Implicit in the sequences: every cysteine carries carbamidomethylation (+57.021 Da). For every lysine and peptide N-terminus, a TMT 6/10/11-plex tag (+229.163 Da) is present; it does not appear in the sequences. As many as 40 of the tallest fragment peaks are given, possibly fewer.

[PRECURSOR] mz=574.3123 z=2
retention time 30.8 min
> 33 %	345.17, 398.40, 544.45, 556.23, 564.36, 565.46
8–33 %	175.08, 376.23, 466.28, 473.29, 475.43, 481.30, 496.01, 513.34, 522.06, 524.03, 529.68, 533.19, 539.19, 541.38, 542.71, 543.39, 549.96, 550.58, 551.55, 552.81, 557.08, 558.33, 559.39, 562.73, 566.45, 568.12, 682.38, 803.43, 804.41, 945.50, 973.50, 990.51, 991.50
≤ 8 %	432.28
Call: DSHLGPHR, high, 85%; else something unlisted, very low, 15%
Mods: only the fixed ones | Elemental formula: C46[13C]4H79N16[15N]O14 | Calculated mass: 1146.6097 Da | Error: +0.3 ppm | Explained intensity: 31% | Bonds covered: 4 of 7 | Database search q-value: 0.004 | Organism: Homo sapiens | Precursor neutral mass: 1146.610 Da | Residues whose order the peaks leave open: H3-L4, G5-H7
Ion assignments: 565.46 -> parent-H2O++; 345.17 -> b(1); 803.43 -> y(7); 541.38 -> a(3); 973.50 -> b(7); 466.28 -> y(4); 682.38 -> b(4); 804.41 -> y(7) iso1; 175.08 -> y(1); 432.28 -> b(2)

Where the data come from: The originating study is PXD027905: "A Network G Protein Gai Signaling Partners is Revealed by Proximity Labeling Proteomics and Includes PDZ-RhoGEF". Sample source (organism): Homo sapiens. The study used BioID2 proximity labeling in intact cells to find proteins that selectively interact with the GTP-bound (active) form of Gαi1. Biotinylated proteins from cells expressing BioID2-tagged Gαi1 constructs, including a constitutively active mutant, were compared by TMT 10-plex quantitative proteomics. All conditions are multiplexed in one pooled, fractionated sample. Cleaved with trypsin. The fragmentation method was CID, and the measurements were made on Orbitrap Fusion. Fragment tolerance: 0.5 m/z.